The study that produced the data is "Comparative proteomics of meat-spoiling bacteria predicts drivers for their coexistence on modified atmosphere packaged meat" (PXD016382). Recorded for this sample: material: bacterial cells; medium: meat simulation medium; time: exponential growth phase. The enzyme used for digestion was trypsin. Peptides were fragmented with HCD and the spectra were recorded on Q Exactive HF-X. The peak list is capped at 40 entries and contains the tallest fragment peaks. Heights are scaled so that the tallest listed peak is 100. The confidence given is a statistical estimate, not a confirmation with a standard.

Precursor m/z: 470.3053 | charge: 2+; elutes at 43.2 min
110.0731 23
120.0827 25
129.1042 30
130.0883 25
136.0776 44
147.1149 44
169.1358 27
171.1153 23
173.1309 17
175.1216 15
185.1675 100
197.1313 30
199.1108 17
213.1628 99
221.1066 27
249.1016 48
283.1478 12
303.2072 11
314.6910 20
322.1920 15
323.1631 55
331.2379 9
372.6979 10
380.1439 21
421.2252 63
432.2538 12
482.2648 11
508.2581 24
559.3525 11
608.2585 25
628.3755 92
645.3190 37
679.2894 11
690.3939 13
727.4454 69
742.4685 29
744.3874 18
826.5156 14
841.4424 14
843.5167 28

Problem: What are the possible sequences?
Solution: IVVPVEGVK
Reliability: near certain, 99%
Could also be: none

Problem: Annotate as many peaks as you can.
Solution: 129.1042 is y1-18; 130.0883 is y1-17; 147.1149 is y1; 185.1675 is a2; 213.1628 is b2; 303.2072 is y3; 314.6910 is y6^2+; 432.2538 is y4; 482.2648 is PVEGV internal; 628.3755 is y6; 727.4454 is y7; 826.5156 is y8

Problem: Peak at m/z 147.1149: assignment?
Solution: The annotation at m/z 147.1149 is y1, which stands for the last residue (K), charge 1+.

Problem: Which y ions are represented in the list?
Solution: y1, y3, y4, y6, y7 and y8.